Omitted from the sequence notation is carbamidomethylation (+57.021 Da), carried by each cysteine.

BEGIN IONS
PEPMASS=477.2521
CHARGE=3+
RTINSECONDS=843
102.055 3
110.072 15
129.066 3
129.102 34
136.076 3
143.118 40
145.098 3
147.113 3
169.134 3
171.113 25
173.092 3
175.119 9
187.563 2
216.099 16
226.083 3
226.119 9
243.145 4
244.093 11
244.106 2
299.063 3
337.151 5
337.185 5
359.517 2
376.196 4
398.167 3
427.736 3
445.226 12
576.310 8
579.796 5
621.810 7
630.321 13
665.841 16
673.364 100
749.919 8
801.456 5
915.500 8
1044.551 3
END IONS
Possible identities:
1. VATNENKPVTNSR (confident, 99%)
Calculated monoisotopic mass: 1428.7321 Da
Mass error: +1.7 ppm
Intensity explained: 72%
Bond coverage: 10 of 12
Residues the ladder does not order: V9-T10, N11-S12
Fragment assignments:
- E immonium, 102.055
- a2+, 143.118
- int AT-CO, 145.098
- b2+, 171.113
- int AT, 173.092
- y1+, 175.119
- int TN, 216.099
- int NE-H2O, 226.083
- int NK, 243.145
- int NE, 244.093
- y6++, 337.185
- y3+, 376.196
- y5+, 576.310
- y10++, 579.796
- y11-NH3++, 621.810
- y11++, 630.321
- y12++, 665.841
- y6+, 673.364
- y7+, 801.456
- y8+, 915.500
- y9+, 1044.551

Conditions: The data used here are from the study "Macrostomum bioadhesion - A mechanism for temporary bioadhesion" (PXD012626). Sample origin: Macrostomum lignano. Recorded for this sample: strain: DV1; material: tail tissue; extract: deglycosylated. Digestion was done with trypsin. Fragmentation was carried out by HCD, with Q Exactive as the instrument.